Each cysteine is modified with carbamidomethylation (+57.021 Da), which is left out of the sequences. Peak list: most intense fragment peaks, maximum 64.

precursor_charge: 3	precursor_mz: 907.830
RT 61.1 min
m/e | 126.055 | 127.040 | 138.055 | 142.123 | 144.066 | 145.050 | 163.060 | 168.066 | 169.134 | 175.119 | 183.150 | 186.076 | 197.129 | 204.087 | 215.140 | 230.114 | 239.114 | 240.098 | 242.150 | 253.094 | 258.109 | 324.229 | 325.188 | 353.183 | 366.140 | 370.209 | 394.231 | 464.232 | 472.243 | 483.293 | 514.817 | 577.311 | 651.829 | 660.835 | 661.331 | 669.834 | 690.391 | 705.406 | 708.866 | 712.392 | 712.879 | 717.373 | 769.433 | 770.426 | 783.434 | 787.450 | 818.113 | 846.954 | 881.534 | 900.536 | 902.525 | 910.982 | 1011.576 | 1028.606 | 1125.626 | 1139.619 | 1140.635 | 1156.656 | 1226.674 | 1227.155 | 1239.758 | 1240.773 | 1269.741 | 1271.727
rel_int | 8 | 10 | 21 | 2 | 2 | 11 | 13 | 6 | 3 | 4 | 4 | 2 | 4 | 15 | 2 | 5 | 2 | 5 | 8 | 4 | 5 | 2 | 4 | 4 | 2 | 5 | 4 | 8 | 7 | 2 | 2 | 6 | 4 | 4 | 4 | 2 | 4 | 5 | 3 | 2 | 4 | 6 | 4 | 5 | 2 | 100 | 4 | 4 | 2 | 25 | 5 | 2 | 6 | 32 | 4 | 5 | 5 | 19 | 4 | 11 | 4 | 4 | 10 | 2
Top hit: LTQELKDHNATSILQQLPLLSAMR at M+1
P(correct): 0.90
Chemical formula: C118H202N34O37S
Theoretical neutral mass: 2719.4691 Da
Source protein: BPI fold-containing family B member 1 (BPIFB1, Q8TDL5)
Residues: 40-63
Fragment matches: 175.119 (y(1)); 197.129 (b(2)-H2O); 215.140 (b(2)); 230.114 (int TQ); 240.098 (int QE-H2O); 242.150 (int LQ); 253.094 (int DH); 258.109 (int QE); 324.229 (int LPL); 325.188 (b(3)-H2O); 370.209 (int LQQ); 394.231 (y(7)++); 464.232 (y(4)); 472.243 (b(4)); 483.293 (int ILQQ); 577.311 (y(5)); 660.835 (b(12)-H2O++); 661.331 (b(12)-NH3++); 669.834 (b(12)++); 690.391 (y(6)); 717.373 (b(13)-H2O++); 769.433 (y(7)-H2O); 770.426 (y(7)-NH3); 787.450 (y(7)); 846.954 (b(15)++); 900.536 (y(8)); 910.982 (b(16)++); 1011.576 (y(9)-NH3); 1028.606 (y(9)); 1139.619 (y(10)-NH3); 1156.656 (y(10)); 1269.741 (y(11))

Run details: Source organism: Homo sapiens. Proteolysis: trypsin. Precursors were fragmented using HCD.